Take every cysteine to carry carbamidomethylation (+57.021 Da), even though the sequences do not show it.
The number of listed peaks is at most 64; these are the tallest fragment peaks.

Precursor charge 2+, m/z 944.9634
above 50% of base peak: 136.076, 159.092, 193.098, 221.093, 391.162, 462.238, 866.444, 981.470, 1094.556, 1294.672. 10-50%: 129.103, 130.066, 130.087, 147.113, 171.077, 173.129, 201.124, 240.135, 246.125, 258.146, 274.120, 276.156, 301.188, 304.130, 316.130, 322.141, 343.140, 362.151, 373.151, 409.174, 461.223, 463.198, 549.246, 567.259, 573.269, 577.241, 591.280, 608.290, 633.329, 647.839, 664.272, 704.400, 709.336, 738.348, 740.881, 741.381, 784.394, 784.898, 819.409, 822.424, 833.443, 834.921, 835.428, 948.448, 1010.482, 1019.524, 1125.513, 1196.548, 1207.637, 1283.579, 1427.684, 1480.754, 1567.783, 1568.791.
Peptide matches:
1) GYTSWSLLDKFEWEK (prob. 0.99)
Error: +4.2 ppm
Matched intensity: 78%
Bond coverage: 13 of 14
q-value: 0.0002
From protein: Lactase-like protein (LCTL, Q6UWM7)
Location: 451-465
Observed mass: 1887.912 Da
Order taken from the database: G1-Y2
Assigned peaks: y1-18 = 129.103; y1-17 = 130.087; imm(Y) = 136.076; y1 = 147.113; imm(W) = 159.092; internal SL-28 = 173.129; a2 = 193.098; internal SL = 201.124; b2 = 221.093; internal SW-28 = 246.125; y2-18 = 258.146; internal SW = 274.120; y2 = 276.156; b3-18 = 304.130; internal EW = 316.130; b3 = 322.141; b4-18 = 391.162; b4 = 409.174; y3 = 462.238; internal FEW = 463.198; y4-18 = 573.269; b5-18 = 577.241; y4 = 591.280; y10^2 = 647.839; b6-18 = 664.272; y5 = 738.348; y11^2 = 740.881; y11^2 13C = 741.381; y12^2 = 784.394; y12^2 13C = 784.898; y13^2 = 834.921; y13^2 13C = 835.428; y6 = 866.444; y7 = 981.470; y8 = 1094.556; y9 = 1207.637; y10 = 1294.672; b12 = 1427.684; y11 = 1480.754; y12 = 1567.783; y12 13C = 1568.791

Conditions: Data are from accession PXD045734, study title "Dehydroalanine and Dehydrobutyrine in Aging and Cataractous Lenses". The biological source of the sample is Homo sapiens. Sample details: material: lens fiber cells; extract: urea-insoluble fraction; lens region: outer nucleus. The digesting enzyme was trypsin. Run on Q Exactive, fragmented with HCD.